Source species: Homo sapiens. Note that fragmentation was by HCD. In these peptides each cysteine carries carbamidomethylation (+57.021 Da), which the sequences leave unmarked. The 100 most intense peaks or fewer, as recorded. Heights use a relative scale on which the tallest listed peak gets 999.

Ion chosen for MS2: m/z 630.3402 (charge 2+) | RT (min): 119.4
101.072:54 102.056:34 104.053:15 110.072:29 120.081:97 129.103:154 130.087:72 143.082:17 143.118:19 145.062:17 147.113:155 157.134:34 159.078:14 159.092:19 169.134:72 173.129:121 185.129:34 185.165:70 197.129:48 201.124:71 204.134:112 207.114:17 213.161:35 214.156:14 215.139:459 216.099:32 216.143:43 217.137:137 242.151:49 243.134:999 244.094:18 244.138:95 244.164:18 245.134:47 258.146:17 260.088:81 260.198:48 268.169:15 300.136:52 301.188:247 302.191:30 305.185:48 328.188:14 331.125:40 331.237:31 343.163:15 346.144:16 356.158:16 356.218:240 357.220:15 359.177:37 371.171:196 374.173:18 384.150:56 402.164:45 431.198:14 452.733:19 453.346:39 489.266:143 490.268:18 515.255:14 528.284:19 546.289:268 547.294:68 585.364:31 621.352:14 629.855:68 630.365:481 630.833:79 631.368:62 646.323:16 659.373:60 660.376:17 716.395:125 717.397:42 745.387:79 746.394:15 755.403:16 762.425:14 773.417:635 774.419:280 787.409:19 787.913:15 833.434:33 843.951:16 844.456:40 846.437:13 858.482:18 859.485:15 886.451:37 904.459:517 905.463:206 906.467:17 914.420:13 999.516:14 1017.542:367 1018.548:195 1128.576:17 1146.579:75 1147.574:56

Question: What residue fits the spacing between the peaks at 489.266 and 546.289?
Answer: The gap is 57.023, which matches glycine (G), residue mass 57.021.

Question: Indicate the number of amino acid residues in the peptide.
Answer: The peptide is 13 residues long.

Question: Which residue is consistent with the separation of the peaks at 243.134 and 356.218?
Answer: Delta = 113.084; match: leucine or isoleucine (L/I) (residue mass 113.084).

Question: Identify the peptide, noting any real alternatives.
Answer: IEIMGGLGPSTGK
Probability: 99%

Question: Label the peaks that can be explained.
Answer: 102.056 is immonium E | 104.053 is immonium M | 129.103 is y1-H2O | 130.087 is y1-NH3 | 147.113 is y1 | 159.078 is internal TG | 204.134 is y2 | 215.139 is a2 | 216.143 is a2 isotope | 217.137 is internal IM-CO | 243.134 is b2 | 244.138 is b2 isotope | 245.134 is internal IM | 305.185 is y3 | 343.163 is internal GPST | 356.218 is b3 | 357.220 is b3 isotope | 359.177 is internal IMGG | 374.173 is internal EIM | 431.198 is internal EIMG | 452.733 is y10++ | 489.266 is y5 | 490.268 is y5 isotope | 528.284 is y6-H2O | 546.289 is y6 | 547.294 is y6 isotope | 659.373 is y7 | 660.376 is y7 isotope | 716.395 is y8 | 717.397 is y8 isotope | 755.403 is y9-H2O | 773.417 is y9 | 774.419 is y9 isotope | 886.451 is y10-H2O | 904.459 is y10 | 905.463 is y10 isotope | 906.467 is y10 2nd isotope | 1017.542 is y11 | 1018.548 is y11 isotope | 1128.576 is y12-H2O | 1146.579 is y12 | 1147.574 is y12 isotope

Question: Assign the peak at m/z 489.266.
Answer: Ion y5 is the peak at m/z 489.266: the last 5 residues (PSTGK), charge 1+.

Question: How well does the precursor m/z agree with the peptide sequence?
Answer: Using the theoretical m/z of 630.3368, one obtains an error of +5.3 ppm.

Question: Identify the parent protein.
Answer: Alanine--glyoxylate aminotransferase (AGXT, P21549), residues 345 to 357.